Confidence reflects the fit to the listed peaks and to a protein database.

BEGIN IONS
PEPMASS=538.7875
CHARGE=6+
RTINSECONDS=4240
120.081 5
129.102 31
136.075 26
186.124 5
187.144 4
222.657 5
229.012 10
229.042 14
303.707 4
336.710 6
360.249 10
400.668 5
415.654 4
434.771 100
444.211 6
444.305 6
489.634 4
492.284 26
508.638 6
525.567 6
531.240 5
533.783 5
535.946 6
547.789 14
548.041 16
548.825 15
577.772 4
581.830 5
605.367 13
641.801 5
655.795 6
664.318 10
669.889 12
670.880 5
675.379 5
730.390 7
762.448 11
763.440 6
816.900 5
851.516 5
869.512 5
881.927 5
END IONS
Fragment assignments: 444.31 (y3 +RIR) | 222.66 (y3++) | 336.71 (y5++ +LD) | 434.77 (y7++ +PV) | 492.28 (y8++ +D) | 548.83 (y9++ +I) | 605.37 (y10++ +I) | 669.89 (y11++ +E) | 762.45 (y13++ +GK) | 508.64 (y13+++) | 869.51 (y15++ +TI) | 444.21 (b4) | 531.24 (b14+++) | 851.52 (y7-NH3) | 655.80 (b12-NH3++) | 535.95 (parent-NH3^6) | 186.12 (internal GK) | 136.08 (imm. Y)
Possible peptides: {"KEDAANNYARGHYTIGKEIIDPVLDRIR": "90%"}
PTMs: none | Formula: C141H227N43O44 | Monoisotopic mass: 3226.6847 Da | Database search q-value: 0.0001 | Taxon: Homo sapiens | Order not shown by the fragments: K1-A4, A5-Y13, G16-K17, P22-V23, L24-D25, R26-R28

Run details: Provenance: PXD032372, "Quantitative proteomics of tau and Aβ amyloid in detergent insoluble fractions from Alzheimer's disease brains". The sample comes from Homo sapiens. Experimental condition: material: frontal cortex; clinical group: Alzheimer's disease. Proteolytic enzyme: Lys-N. Instrument: Orbitrap Eclipse, HCD.